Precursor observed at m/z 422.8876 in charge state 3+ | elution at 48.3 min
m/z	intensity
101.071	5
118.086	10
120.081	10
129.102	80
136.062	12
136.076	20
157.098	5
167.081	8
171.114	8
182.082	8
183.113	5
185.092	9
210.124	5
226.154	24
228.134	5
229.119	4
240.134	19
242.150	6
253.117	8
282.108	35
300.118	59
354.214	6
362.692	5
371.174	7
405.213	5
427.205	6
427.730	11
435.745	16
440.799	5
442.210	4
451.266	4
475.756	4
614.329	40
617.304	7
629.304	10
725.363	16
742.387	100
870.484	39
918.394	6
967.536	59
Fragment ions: 101.071 = imm. Q, 136.076 = imm. Y, 157.098 = a2, 167.081 = b2-H2O, 185.092 = b2, 226.154 = internal PK, 282.108 = b3-H2O, 300.118 = b3, 354.214 = internal PKQ, 435.745 = y6²⁺, 451.266 = y3, 475.756 = y7-NH3²⁺, 614.329 = y4, 725.363 = y5-NH3, 742.387 = y5, 870.484 = y6, 967.536 = y7
Best candidate: PSDPKQYRYI (prob. 99%)
Observed mass: 1265.641 Da
Residues whose order the peaks leave open: P1-S2, R8-I10

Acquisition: In terms of species, the sample is from Homo sapiens. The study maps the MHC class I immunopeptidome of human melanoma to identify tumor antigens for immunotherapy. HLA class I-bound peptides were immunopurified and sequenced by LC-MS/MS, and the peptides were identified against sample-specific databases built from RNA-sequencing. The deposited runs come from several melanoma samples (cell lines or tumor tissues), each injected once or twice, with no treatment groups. Sample conditions: extract: MHC class I immunoprecipitated peptides. These are peptides measured without any protease digest. Which instrument? orbitrap.